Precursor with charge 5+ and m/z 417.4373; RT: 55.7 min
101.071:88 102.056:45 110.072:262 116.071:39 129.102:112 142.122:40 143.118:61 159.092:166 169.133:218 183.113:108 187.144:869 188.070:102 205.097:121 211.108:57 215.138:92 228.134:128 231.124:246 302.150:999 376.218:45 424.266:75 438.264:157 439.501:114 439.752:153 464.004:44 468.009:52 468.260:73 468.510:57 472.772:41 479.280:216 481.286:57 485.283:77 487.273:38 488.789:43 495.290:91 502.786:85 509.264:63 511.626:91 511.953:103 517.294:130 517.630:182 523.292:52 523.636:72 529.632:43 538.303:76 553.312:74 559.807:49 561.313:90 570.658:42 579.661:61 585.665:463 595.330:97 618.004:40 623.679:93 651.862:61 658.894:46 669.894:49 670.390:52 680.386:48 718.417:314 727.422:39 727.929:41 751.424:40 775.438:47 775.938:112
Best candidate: TINPAKRITAHEALKHPW (prob. 0.99)
Monoisotopic mass: 2082.1487 Da
Mass error: +0.7 ppm
Share of listed intensity explained: 45%
Backbone bonds with an ion: 9 of 17
Source protein: Calcium/calmodulin-dependent protein kinase type II subunit beta (CAMK2B, Q13554)
Residues: 254-271
Precursor neutral mass: 2082.150 Da
Matched peaks:
Imm-E	102.056
Imm-H	110.072
Imm-W	159.092
a2	187.144
y1	205.097
b2	215.138
internal-IN	228.134
y2	302.150
y6²⁺	376.218
y8²⁺	509.264
y13³⁺	529.632
y14³⁺	553.312
y15³⁺	585.665
y16³⁺	623.679
y5	680.386
y6	751.424

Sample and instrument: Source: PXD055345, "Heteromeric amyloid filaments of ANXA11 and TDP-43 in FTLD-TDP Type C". The sample comes from Homo sapiens. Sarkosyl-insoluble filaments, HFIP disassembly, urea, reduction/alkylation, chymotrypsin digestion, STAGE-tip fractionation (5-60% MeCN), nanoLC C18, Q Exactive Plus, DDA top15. Sample conditions: material: prefrontal cortex, sarkosyl-insoluble filament extract; clinical group: FTLD-TDP type C; extract: sarkosyl-insoluble, chymotrypsin digest; fraction: 5. Cleavage enzyme: chymotrypsin. How were the spectra acquired? On Q Exactive Plus, using HCD.